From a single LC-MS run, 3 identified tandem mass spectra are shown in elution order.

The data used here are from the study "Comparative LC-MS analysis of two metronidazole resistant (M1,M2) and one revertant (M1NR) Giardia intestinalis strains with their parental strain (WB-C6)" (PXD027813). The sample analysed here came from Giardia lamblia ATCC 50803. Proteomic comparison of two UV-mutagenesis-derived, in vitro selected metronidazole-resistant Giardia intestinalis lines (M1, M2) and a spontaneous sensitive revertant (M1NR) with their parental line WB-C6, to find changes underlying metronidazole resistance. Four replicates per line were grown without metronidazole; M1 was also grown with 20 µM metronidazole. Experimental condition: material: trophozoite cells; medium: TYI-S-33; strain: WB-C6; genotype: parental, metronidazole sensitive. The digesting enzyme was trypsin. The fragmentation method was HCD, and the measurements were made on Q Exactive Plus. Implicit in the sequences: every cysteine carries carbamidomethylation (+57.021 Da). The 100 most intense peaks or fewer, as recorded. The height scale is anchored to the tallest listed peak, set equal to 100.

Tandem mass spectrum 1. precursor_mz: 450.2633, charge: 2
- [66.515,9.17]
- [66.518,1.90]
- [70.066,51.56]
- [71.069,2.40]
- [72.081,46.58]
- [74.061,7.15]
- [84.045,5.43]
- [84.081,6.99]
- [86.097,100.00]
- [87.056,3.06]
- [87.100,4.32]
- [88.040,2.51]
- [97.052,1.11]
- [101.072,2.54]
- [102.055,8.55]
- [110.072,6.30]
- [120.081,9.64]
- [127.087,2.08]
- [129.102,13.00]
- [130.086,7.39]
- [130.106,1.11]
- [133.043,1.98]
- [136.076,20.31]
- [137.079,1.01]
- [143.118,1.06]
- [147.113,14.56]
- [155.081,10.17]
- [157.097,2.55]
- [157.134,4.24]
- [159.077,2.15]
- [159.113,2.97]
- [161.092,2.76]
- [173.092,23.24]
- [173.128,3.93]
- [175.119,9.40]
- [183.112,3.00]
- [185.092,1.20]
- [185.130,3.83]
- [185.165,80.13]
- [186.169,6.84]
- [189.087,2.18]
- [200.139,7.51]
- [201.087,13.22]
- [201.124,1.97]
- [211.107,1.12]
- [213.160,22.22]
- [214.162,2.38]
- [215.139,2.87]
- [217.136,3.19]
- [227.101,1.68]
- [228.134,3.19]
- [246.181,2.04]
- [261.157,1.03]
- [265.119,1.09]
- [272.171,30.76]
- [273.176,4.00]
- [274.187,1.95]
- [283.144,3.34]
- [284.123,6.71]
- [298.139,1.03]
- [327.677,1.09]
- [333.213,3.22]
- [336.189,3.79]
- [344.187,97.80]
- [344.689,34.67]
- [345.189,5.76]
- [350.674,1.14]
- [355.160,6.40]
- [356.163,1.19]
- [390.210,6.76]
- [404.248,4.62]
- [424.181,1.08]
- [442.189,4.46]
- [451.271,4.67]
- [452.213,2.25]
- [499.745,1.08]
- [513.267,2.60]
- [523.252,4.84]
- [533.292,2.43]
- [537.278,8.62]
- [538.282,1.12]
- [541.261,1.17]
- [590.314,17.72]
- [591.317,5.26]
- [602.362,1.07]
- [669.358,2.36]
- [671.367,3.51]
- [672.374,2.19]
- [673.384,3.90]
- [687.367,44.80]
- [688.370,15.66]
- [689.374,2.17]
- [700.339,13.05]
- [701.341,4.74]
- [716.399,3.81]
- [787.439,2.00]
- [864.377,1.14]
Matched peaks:
147.113 → y1 +K
246.181 → y2 +V
333.213 → y3 +S
404.248 → y4 +A
533.292 → y5 +E
590.314 → y6 +G
687.367 → y7 +P
344.187 → y7++
213.160 → b2 +VL
129.102 → y1-H2O
130.086 → y1-NH3
669.358 → y7-H2O
185.165 → a2
127.087 → int. PG-CO
155.081 → int. PG
159.077 → int. AS
173.092 → int. EA-CO
201.087 → int. EA
284.123 → int. PGE
355.160 → int. PGEA
541.261 → int. PGEASV
70.066 → imm(P)
72.081 → imm(V)
84.045 → imm(E-H2O)
84.081 → imm(K-NH3)
86.097 → imm(L/I)
102.055 → imm(E)
71.069 → imm(P) M+1
87.100 → imm(L/I) M+1
130.106 → y1-H2O M+1
186.169 → a2 M+1
214.162 → b2 M+1
344.689 → y7++ M+1
345.189 → y7++ M+2
356.163 → int. PGEA M+1
591.317 → y6 M+1
688.370 → y7 M+1
689.374 → y7 M+2
Top candidate: VLPGEASVK
Confidence in the match: 0.99
Runners-up: none close
Backbone bonds with an ion: 7 of 8

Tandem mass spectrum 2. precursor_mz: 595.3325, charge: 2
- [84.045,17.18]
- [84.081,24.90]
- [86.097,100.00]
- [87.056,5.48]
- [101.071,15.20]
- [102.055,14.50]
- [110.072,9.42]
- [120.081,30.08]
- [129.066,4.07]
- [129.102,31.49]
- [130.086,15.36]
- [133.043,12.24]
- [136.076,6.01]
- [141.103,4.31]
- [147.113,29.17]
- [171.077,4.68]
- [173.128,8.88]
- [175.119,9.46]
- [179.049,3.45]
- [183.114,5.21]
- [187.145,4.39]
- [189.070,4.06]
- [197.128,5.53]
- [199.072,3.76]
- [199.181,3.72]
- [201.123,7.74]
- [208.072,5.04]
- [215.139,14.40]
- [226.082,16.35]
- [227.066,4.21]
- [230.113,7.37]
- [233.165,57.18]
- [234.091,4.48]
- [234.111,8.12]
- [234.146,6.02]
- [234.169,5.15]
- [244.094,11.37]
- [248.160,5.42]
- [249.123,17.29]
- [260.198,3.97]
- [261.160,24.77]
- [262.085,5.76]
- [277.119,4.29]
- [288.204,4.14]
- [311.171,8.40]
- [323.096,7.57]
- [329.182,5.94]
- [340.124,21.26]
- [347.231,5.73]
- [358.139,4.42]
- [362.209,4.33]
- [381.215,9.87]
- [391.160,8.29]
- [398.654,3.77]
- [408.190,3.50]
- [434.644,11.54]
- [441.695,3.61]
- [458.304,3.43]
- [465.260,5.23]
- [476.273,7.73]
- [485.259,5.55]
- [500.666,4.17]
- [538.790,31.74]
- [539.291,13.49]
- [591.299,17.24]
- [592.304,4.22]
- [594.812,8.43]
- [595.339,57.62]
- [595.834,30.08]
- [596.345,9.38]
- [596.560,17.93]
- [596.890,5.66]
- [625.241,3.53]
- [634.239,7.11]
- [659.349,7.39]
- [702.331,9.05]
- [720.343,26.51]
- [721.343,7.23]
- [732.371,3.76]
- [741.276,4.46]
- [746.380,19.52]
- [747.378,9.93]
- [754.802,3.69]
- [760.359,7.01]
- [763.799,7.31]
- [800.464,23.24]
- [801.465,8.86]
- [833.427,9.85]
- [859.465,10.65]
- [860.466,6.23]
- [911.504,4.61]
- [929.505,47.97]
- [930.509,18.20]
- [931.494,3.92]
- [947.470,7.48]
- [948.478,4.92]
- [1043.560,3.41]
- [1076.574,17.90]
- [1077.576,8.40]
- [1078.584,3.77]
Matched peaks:
147.113 → y1 +K
248.160 → y2 +T
800.464 → y7
929.505 → y8 +E
465.260 → y8++
1076.574 → y9 +F
538.790 → y9++
261.160 → b2 +IF
732.371 → b6
1043.560 → b9 +PLT
129.102 → y1-H2O
130.086 → y1-NH3
233.165 → a2
362.209 → a3
84.045 → imm(E-H2O)
84.081 → imm(K-NH3)
86.097 → imm(L/I)
102.055 → imm(E)
120.081 → imm(F)
539.291 → y9++ M+1
801.465 → y7 M+1
930.509 → y8 M+1
1077.576 → y9 M+1
1078.584 → y9 M+2
Top candidate: IFEGERPLTK
Confidence in the match: 0.99
Runners-up: none close
Backbone bonds with an ion: 6 of 9

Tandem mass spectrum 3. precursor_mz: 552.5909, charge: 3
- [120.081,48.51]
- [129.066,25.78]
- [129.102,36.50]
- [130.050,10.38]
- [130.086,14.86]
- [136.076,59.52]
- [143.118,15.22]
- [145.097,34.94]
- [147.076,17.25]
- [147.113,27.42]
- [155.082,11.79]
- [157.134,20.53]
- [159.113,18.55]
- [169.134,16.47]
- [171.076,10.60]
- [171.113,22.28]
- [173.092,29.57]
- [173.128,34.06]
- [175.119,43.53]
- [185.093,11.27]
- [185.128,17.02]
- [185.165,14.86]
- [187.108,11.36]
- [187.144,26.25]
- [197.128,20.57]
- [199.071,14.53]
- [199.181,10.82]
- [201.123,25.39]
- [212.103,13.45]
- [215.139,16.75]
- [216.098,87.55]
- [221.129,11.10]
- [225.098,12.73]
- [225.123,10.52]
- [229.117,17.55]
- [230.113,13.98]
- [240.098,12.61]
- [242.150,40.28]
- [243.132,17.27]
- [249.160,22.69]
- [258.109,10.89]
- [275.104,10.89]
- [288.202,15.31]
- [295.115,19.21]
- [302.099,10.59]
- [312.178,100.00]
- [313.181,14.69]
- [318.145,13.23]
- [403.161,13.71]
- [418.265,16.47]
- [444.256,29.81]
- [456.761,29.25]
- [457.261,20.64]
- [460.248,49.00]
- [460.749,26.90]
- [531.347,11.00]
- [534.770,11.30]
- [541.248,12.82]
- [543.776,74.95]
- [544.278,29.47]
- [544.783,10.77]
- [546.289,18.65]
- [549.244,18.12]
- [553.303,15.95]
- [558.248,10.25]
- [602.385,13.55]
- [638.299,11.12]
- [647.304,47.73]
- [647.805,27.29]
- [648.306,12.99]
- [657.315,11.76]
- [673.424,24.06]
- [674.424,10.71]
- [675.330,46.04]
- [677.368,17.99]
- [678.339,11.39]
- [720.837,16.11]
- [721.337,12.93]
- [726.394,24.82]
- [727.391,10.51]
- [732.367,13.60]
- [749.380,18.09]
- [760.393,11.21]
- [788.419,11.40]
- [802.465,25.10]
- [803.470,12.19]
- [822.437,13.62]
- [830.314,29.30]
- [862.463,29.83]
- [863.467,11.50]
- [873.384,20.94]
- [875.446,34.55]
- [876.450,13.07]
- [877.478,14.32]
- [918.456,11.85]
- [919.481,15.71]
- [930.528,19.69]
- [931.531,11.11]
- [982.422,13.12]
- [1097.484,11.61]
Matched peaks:
175.119 → y1 +R
312.178 → y2 +H
558.248 → y4 +MD
873.384 → y7 +SLD
1097.484 → y9 +SH
549.244 → y9++
647.304 → y11++ +PV
720.837 → y12++ +F
216.098 → b2 +TN
638.299 → y11-H2O++
199.071 → b2-NH3
541.248 → b10-NH3++
120.081 → imm(F)
313.181 → y2 M+1
647.805 → y11++ M+1
648.306 → y11++ M+2
721.337 → y12++ M+1
Top candidate: TNFPVSHSLDMDHR
Confidence in the match: 0.99
Runners-up: none close
Backbone bonds with an ion: 7 of 13
Probably co-isolated: QTSIEEELR (2+), giving b2 230.113, y2 288.202, y4 546.289, y5 675.330, y6 788.419, y7 875.446